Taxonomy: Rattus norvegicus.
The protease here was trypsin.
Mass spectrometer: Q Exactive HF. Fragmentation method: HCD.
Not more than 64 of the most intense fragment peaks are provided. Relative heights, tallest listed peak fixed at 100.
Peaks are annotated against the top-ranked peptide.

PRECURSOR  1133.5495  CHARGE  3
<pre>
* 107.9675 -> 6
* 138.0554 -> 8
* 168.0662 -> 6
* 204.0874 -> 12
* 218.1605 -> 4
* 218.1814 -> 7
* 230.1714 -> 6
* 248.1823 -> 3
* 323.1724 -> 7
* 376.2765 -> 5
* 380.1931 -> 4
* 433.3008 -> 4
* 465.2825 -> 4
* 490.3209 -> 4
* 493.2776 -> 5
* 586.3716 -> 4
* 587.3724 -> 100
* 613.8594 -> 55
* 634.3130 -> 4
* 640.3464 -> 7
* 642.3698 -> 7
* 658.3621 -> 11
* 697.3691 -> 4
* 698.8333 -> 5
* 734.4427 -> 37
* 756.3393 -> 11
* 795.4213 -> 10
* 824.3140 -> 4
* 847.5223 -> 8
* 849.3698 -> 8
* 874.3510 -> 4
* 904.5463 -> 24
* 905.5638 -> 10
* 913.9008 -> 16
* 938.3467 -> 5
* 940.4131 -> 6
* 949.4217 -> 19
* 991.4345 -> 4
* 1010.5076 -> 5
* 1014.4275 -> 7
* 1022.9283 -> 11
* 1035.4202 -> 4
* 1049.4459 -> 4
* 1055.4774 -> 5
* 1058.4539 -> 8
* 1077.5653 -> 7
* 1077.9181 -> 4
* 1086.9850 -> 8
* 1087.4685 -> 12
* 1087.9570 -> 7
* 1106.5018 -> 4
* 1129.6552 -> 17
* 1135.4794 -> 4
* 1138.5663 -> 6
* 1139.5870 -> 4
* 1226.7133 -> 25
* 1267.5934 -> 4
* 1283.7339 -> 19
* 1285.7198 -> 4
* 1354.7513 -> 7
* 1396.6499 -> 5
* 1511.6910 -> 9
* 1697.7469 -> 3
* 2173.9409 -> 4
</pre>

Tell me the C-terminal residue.
The residue is lysine (K).

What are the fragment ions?
587.3724	y4
613.8594	y10²⁺
734.4427	y5
1226.7133	y10
904.5463	y7
1283.7339	y11
949.4217	b15²⁺
1129.6552	y9
913.9008	b14²⁺
756.3393	b11²⁺
1022.9283	b16²⁺
658.3621	b4
795.4213	b5
1511.6910	b11
849.3698	b13²⁺
847.5223	y6
1058.4539	b17²⁺
642.3698	y11²⁺
640.3464	b4-H2O
1014.4275	b16-NH3²⁺
323.1724	int PPQ
1354.7513	y12
230.1714	tag ion
940.4131	b15-H2O²⁺
1138.5663	b8
1396.6499	b10
376.2765	y1
1010.5076	b7
493.2776	int PPQGL
698.8333	b10²⁺
1267.5934	b9
380.1931	int LEH
490.3209	y3
1135.4794	b19²⁺
634.3130	b9²⁺
1049.4459	b17-H2O²⁺
433.3008	y2
1697.7469	b13

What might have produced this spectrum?
[TMT6plex]-GELEHSQQEEDGEEAM[Oxidation]AGPPQGLFPGGK[TMT6plex] (confidence 99%)

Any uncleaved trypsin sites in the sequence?
None were missed.

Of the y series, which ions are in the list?
y1, y2, y3, y4, y5, y6, y7, y9, y10, y11 and y12.

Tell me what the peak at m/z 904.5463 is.
The peak at m/z 904.5463 is the ion y7, which here means the last 7 residues (GLFPGGK), charge 1+.